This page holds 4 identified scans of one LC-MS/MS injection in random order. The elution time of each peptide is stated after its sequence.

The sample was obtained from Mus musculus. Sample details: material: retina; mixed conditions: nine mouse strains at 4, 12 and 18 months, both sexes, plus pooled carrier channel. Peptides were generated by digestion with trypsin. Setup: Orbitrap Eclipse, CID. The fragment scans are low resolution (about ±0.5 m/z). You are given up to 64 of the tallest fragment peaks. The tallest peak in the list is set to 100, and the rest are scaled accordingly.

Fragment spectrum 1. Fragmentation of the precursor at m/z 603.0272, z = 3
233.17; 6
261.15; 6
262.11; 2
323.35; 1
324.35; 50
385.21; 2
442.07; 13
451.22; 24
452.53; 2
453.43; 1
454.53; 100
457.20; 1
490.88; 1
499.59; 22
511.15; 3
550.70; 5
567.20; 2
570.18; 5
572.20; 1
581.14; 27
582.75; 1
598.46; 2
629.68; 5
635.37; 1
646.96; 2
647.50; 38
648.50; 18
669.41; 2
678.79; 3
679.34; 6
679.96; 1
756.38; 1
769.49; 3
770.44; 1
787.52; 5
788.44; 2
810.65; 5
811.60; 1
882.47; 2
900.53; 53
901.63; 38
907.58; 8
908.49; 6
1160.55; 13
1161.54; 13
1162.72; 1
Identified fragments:
- y3++, 324.35
- b5-H2O++, 442.07
- y1, 451.22
- y5++, 454.53
- b6++, 499.59
- y6++, 511.15
- b7++, 581.14
- y3, 647.50
- y3 iso1, 648.50
- b4-H2O, 769.49
- b4-H2O iso1, 770.44
- b4, 787.52
- b4 iso1, 788.44
- y4, 810.65
- y4 iso1, 811.60
- b5, 900.53
- b5 iso1, 901.63
- y5, 907.58
- y5 iso1, 908.49
- b7, 1160.55
Assignment: [TMTpro]-FSFTLPYPVK[TMTpro] (high)
Retention time: 119.3 min

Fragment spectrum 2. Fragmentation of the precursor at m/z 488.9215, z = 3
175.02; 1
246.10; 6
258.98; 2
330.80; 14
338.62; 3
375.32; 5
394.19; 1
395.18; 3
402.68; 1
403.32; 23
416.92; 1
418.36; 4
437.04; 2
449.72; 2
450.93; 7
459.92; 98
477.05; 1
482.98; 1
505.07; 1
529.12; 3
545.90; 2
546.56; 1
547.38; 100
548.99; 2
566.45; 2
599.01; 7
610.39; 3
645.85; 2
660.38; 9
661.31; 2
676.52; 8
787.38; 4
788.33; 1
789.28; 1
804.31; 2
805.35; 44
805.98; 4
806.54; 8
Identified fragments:
- y6++, 330.80
- y3, 375.32
- y7++, 395.18
- b4++, 403.32
- b1, 418.36
- y8++ or b5++, 459.92
- y5 or b2, 547.38
- b8++, 610.39
- b9++, 645.85
- y6, 660.38
- y6 iso1, 661.31
- b3, 676.52
- b4-H2O, 787.38
- b4-H2O iso1, 788.33
- b4, 805.35
Assignment: [TMTpro]-IEEELGDEAR (high)
Retention time: 63.6 min

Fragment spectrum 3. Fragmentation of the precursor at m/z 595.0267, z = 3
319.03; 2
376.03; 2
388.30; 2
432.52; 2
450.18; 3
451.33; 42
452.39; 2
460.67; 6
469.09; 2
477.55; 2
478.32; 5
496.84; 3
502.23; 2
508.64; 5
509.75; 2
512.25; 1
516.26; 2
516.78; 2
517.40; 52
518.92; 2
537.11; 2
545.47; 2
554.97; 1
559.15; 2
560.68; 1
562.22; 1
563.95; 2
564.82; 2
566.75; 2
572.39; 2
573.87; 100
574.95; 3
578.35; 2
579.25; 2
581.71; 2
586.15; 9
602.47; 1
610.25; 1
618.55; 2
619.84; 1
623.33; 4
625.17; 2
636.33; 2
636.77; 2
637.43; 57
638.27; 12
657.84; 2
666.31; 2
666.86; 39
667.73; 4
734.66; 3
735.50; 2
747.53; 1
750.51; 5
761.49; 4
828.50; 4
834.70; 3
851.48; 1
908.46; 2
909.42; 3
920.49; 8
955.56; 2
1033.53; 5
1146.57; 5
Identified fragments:
- y1, 451.33
- y1 iso1, 452.39
- b5++, 460.67
- y5++, 496.84
- b6++, 517.40
- b7++, 573.87
- y2, 637.43
- y2 iso1, 638.27
- b8++, 666.86
- y3, 750.51
- b5, 920.49
- b6, 1033.53
- b7, 1146.57
Assignment: [TMTpro]-IPEFELLWK[TMTpro] (high)
Retention time: 131.6 min

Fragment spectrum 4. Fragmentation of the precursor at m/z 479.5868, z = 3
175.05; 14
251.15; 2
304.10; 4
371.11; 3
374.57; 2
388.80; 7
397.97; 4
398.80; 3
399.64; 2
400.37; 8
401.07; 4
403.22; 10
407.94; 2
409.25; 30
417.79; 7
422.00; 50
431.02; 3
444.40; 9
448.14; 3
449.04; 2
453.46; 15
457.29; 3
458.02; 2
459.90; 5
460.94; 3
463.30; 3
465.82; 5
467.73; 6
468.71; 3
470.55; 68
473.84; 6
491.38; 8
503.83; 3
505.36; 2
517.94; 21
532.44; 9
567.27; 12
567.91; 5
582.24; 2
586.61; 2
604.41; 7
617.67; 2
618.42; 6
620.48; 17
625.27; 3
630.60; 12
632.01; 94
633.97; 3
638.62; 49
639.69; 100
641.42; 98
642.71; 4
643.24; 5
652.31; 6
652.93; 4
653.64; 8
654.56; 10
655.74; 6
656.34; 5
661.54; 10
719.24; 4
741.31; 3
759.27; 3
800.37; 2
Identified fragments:
- y1, 175.05
- y3, 403.22
- y6++, 409.25
- b4-H2O++, 444.40
- b4++, 453.46
- b1, 491.38
- b5++, 517.94
- y4, 532.44
- b6++, 567.27
- b2, 620.48
- b7++, 632.01
- y5, 661.54
Assignment: [TMTpro]-WEREEVER (high)
Retention time: 38.6 min